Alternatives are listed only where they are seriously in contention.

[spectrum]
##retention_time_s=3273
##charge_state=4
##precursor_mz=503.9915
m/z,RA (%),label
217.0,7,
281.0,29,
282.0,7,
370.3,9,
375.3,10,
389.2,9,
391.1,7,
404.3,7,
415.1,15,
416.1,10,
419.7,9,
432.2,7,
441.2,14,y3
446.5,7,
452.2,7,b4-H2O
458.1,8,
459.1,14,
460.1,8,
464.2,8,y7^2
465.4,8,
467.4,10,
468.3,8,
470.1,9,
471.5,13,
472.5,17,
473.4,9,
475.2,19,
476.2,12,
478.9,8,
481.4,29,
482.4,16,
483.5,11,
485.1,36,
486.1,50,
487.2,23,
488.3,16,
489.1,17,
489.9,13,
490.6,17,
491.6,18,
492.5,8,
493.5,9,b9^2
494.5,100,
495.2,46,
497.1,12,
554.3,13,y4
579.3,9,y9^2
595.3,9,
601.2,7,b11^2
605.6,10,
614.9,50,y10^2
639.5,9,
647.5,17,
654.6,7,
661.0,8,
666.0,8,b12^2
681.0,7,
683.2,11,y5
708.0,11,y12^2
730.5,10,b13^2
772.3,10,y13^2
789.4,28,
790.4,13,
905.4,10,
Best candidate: EKLVESVAETDEELM[+15.9949]M[+15.9949]K [very high, 99%]
PTMs: oxidation on M15 and oxidation on M16 | Molecular formula: C83H141N19O34S2 | From protein: Elongation factor G (fusA, Q18CF4) | Position in protein: 212-228

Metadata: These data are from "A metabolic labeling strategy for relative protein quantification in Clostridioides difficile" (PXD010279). The sample was prepared from Clostridioides difficile 630. Sample details: strain: 630Δerm; material: cells; extract: cytosolic protein fraction; medium: brain heart infusion (BHI) complex medium; time: early stationary phase; internal standard: 15N-labelled cells grown on 15N-CDCM. Proteins were subjected to digestion with trypsin. Instrument = LTQ Orbitrap Velos; fragmentation = CID. Fragment masses are of low resolution, good to about 0.5 m/z.